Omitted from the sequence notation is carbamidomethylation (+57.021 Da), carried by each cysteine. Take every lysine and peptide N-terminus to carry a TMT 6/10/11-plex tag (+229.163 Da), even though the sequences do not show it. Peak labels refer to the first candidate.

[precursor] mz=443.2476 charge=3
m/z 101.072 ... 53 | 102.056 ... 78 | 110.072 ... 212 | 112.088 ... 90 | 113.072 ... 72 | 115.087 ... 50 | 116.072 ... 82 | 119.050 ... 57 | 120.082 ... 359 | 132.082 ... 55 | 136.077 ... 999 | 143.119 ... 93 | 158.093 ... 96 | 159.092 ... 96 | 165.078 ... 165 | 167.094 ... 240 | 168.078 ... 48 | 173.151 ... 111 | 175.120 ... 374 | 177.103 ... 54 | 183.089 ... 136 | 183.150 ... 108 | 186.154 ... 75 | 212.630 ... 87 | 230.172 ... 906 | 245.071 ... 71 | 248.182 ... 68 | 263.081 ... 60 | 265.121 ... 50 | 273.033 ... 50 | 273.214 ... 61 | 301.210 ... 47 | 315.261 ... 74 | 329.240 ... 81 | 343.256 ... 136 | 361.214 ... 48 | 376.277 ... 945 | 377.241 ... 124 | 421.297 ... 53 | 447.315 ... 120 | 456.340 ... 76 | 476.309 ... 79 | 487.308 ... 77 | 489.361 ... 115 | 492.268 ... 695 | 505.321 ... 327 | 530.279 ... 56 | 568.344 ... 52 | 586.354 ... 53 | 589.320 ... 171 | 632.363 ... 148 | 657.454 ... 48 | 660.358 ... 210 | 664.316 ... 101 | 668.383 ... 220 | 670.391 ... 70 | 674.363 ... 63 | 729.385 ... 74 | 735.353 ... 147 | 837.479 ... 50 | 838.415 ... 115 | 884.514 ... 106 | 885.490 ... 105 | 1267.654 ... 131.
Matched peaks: 376.277 y1 +K, 505.321 y2 +E, 668.383 y3 +Y, 377.241 b1 +F, 492.268 b2 +D, 589.320 b3 +P, 660.358 b4 +A, 487.308 y2-H2O, 632.363 a4, 102.056 imm E, 120.082 imm F, 136.077 imm Y, 230.172 whole tag
Peptide call: FDPAYEK
Assignment confidence: 99%
Modified residues: only the fixed ones; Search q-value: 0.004

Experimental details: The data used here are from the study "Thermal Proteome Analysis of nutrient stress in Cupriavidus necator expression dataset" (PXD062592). Taxonomy: Cupriavidus necator H16. Conditions of this sample: strain: H16; material: cells. Proteins were cut into peptides with trypsin. The instrument used was Q Exactive. Multiply charged fragments may be listed at their singly charged m/z, since the data were charge-deconvoluted.